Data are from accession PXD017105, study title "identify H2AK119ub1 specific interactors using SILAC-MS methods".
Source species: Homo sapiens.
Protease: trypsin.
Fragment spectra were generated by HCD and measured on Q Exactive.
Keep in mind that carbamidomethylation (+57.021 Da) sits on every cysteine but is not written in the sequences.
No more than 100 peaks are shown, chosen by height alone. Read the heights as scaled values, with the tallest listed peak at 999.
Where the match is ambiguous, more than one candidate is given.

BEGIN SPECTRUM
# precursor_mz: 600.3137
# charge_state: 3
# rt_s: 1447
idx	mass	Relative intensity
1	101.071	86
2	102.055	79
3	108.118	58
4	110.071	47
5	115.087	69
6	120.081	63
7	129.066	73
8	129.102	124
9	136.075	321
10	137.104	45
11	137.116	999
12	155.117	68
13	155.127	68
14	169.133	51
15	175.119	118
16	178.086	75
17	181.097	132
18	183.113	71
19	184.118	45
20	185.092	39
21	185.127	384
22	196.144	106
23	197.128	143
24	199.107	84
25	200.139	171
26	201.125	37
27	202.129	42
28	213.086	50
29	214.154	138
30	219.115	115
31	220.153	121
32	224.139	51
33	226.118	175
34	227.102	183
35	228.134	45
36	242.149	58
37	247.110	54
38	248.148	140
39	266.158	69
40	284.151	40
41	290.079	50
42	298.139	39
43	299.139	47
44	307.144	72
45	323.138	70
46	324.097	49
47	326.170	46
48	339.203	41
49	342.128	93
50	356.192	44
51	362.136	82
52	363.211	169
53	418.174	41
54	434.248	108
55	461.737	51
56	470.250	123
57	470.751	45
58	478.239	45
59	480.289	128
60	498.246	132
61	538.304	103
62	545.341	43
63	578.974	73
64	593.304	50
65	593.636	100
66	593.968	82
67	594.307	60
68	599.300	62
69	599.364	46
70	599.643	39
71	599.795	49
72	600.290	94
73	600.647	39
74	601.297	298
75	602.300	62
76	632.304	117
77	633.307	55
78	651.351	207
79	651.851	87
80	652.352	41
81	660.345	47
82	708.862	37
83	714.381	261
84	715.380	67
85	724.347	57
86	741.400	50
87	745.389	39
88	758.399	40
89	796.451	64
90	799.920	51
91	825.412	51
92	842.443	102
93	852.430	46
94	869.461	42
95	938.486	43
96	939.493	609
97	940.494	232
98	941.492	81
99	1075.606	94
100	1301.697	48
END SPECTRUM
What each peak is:
y1 +R[+10.0083]	185.127
y6	714.381
y7 +Q	842.443
y8 +P	939.493
y8²⁺	470.250
y9 +K[+8.0142]	1075.606
y9²⁺	538.304
y11 +PE	1301.697
y11²⁺	651.351
y12²⁺ +D	708.862
y13²⁺ +V	758.399
b2 +K[+8.0142]M[+15.9949]	284.151
b4 +VD	498.246
b6 +PE	724.347
y7-NH3	825.412
y8-NH3²⁺	461.737
b2-CH4SO	220.153
b4-CH4SO	434.248
b6-CH4SO	660.345
b7-CH4SO	796.451
b13-H2O²⁺	741.400
internal PQL	339.203
internal DPE	342.128
internal M[+15.9949]VD	362.136
internal PEK[+8.0142]	363.211
internal DPEK[+8.0142]	478.239
immonium Q	101.071
immonium E	102.055
y8²⁺ 13C	470.751
y11²⁺ 13C	651.851
y11²⁺ 13C2	652.352
y6 13C	715.380
y8 13C	940.494
y8 13C2	941.492
Interpretation: K[+8.0142]M[+15.9949]VDPEK[+8.0142]PQLGMIDR[+10.0083] (0.90)
Molecular formula: C57[13C]18H129N13[15N]8O24S2
Intensity explained: 38%
Backbone bonds with an ion: 8 of 14
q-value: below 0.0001
Protein: Poly [ADP-ribose] polymerase 1 (PARP1, P09874)
Order not fixed by the main ion series: K1-M2, P5-E6, L10-D14